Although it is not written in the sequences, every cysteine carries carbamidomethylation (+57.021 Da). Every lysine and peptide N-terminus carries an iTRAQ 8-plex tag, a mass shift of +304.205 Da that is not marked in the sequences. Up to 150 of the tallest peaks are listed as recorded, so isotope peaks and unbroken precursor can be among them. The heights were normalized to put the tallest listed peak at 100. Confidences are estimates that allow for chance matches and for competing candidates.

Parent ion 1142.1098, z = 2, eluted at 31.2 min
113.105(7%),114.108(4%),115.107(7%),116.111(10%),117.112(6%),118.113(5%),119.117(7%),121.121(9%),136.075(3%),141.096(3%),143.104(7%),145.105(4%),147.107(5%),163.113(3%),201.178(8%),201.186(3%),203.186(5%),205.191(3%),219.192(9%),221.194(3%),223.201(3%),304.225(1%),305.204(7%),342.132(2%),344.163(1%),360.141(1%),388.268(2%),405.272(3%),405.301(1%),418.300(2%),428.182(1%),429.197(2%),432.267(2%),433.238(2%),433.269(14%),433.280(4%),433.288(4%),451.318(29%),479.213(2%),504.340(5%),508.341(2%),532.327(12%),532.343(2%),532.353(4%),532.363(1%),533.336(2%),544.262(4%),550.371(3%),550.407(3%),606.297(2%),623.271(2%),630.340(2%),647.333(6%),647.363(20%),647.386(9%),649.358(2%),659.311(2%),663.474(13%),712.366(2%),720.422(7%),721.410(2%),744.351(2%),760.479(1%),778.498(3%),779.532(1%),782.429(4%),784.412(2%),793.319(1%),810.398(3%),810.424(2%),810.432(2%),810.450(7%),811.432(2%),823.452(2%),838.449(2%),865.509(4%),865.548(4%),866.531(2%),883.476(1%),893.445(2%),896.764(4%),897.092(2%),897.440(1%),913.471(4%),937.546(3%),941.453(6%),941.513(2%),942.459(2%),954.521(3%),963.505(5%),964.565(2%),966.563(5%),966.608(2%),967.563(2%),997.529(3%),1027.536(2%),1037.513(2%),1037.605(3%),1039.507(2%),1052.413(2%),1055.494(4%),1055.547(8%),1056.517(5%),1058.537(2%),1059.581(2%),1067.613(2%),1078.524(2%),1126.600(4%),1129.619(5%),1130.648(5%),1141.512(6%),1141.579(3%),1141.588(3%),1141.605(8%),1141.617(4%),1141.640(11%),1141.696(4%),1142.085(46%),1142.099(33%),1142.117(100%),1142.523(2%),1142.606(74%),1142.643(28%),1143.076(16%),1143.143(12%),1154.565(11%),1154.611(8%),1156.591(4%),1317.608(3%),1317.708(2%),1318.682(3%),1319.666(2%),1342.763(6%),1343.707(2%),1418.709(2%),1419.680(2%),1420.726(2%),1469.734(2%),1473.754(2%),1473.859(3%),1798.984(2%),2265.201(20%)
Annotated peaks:
mz,ion
113.105,reporter ion
114.108,reporter ion
115.107,reporter ion
116.111,reporter ion
117.112,reporter ion
118.113,reporter ion
119.117,reporter ion
121.121,reporter ion
136.075,immonium Y
405.272,a1
433.269,b1
451.318,y1
504.340,a2
532.343,b2
630.340,b3-NH3
647.363,b3
663.474,y3
760.479,y4-H2O
778.498,y4
782.429,a4
810.424,y11-NH3^2+
810.432,b4
913.471,a5
941.453,b5
942.459,b5 isotope
966.563,y6
967.563,y6 isotope
1037.513,b6-H2O
1055.494,b6
1129.619,y7
1154.565,b7
1342.763,y9
1418.709,b9
ID: QVDYMNVYTSDLVK (0.99)
Mods: only the fixed ones
Molecular formula: C88[13C]14H163N23[15N]2O31S
Theoretical neutral mass: 2282.2078 Da
Share of listed intensity explained: 24%
Bonds covered: 12 of 13
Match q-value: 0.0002
Order taken from the database: L12-V13

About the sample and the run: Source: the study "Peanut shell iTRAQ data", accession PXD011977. The sample derives from Arachis hypogaea. Sample conditions: run type: fraction series; material: shell; extract: high-pH reversed-phase peptide fraction; itraq channels: mixed treatment conditions. Digestion enzyme: trypsin. Instrument = TripleTOF 5600.